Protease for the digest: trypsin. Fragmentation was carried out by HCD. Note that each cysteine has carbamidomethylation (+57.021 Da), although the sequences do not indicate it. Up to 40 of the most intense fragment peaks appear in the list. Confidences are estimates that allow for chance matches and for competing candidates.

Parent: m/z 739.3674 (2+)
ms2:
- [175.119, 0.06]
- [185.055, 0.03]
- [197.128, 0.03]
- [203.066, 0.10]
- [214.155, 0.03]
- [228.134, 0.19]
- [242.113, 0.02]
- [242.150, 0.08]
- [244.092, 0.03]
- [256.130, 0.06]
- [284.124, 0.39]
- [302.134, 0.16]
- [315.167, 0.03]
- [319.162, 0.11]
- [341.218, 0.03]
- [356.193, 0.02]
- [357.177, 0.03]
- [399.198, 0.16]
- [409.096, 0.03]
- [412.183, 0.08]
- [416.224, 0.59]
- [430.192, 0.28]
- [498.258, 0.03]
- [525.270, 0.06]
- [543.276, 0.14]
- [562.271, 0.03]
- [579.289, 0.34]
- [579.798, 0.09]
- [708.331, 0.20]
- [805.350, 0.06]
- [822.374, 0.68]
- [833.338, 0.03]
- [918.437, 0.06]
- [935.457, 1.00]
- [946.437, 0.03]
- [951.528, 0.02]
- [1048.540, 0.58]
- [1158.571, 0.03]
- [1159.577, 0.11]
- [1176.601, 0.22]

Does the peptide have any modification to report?
The answer is no.

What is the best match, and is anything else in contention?
DSVQILNEYPGSR (confidence 0.99)

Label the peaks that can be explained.
175.119,y1
185.055,b2-H2O
203.066,b2
214.155,QI-CO internal
228.134,VQ internal
242.113,PGS internal
242.150,QI internal
244.092,NE internal
284.124,b3-H2O
302.134,b3
315.167,SVQ internal
341.218,VQI internal
357.177,LNE internal
399.198,y4-NH3
412.183,b4-H2O
416.224,y4
430.192,b4
525.270,b5-H2O
543.276,b5
579.289,y5
579.798,y10-H2O++
708.331,y6
805.350,y7-NH3
822.374,y7
918.437,y8-NH3
935.457,y8
1048.540,y9
1176.601,y10